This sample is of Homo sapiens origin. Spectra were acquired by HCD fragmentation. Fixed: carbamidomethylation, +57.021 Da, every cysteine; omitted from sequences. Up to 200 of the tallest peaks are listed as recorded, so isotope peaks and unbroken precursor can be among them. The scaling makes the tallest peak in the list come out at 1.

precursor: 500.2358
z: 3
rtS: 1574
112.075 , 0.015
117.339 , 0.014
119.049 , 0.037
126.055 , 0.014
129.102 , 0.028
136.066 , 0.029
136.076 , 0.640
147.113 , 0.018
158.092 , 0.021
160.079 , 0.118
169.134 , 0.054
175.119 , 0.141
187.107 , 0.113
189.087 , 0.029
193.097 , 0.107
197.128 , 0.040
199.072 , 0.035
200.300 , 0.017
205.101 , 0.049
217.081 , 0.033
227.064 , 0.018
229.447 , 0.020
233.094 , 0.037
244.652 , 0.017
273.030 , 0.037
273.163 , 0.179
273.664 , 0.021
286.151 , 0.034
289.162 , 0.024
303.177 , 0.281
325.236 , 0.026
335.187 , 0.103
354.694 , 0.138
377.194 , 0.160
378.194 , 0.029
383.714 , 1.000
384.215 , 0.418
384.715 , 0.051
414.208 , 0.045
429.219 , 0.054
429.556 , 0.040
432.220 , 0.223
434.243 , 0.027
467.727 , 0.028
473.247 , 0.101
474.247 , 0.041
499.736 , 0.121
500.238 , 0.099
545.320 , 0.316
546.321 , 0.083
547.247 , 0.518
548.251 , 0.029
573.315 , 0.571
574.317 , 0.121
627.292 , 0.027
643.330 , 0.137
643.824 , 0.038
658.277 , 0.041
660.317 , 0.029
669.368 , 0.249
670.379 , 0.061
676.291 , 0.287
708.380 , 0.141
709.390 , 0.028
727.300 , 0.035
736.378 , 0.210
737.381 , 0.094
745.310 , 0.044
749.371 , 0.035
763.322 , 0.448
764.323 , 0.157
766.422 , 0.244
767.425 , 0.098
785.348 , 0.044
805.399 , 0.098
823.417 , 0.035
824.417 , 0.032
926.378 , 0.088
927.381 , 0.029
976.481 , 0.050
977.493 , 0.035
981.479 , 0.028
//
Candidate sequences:
  GYRPVYSEDEQR [99%]
Formula: C64H95N19O23 | Monoisotopic mass: 1497.6848 Da | Precursor mass error: +0.5 ppm | Protein's organism: Homo sapiens | Precursor neutral mass: 1497.686 Da
Ions assigned: 175.119 y1, 303.177 y2, 432.220 y3, 547.247 y4, 676.291 y5, 763.322 y6, 926.378 y7, 377.194 b3, 573.315 b5, 736.378 b6, 823.417 b7, 158.092 y1-NH3, 286.151 y2-NH3, 414.208 y3-H2O, 658.277 y5-H2O, 745.310 y6-H2O, 805.399 b7-H2O, 467.727 b8-H2O(2+), 193.097 a2, 545.320 a5, 708.380 a6, 500.238 prec(3+), 169.134 int. PV-CO, 189.087 int. SE-CO, 197.128 int. PV, 199.072 int. SE-H2O, 217.081 int. SE, 136.076 imm. Y, 378.194 b3 M+1, 546.321 a5 M+1, 548.251 y4 M+1, 574.317 b5 M+1, 737.381 b6 M+1, 764.323 y6 M+1, 824.417 b7 M+1, 927.381 y7 M+1